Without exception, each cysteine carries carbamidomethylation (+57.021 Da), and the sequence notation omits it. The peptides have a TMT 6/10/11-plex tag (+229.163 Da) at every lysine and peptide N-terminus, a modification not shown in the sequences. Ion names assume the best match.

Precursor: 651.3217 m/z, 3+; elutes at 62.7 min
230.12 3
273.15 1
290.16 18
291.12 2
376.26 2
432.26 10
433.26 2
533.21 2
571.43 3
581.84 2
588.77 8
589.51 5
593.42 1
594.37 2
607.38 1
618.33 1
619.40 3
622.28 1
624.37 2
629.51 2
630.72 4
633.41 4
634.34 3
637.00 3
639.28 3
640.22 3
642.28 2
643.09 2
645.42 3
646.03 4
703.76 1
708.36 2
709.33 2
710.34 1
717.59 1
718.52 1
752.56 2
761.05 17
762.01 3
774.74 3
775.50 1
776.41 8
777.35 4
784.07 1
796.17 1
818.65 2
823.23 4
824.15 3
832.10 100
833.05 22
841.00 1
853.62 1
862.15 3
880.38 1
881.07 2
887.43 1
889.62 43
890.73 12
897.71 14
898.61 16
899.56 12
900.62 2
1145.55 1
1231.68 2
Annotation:
290.16  y2 +DR
588.77  y7++
761.05  y10++ +TNE
432.26  b2 +SD
776.41  b5 +TNE
774.74  b9++
832.10  b10++ +D
889.62  b11++ +D
708.36  b8-H2O++
619.40  a4
433.26  b2 isotope
777.35  b5 isotope
Peptide candidates:
  SDTNEWNKNDDR (99%)
Modified residues: only the fixed ones; Calculated mass: 1950.9437 Da; Share of listed intensity explained: 55%; Backbone bonds with an ion: 5 of 11; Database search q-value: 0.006; Organism: Homo sapiens; Precursor neutral mass: 1950.943 Da; Order taken from the database: S1-D2, T3-E5, W6-N9

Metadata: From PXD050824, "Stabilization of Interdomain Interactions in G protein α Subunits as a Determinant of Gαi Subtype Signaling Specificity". Sample species: Homo sapiens. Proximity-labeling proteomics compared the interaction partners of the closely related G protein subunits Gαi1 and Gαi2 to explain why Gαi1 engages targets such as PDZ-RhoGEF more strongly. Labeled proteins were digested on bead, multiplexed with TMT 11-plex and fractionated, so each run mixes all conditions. The peptides come from proteins digested with trypsin. Note that the data were acquired on Orbitrap Fusion with CID fragmentation. Fragment m/z values are accurate only to about 0.5.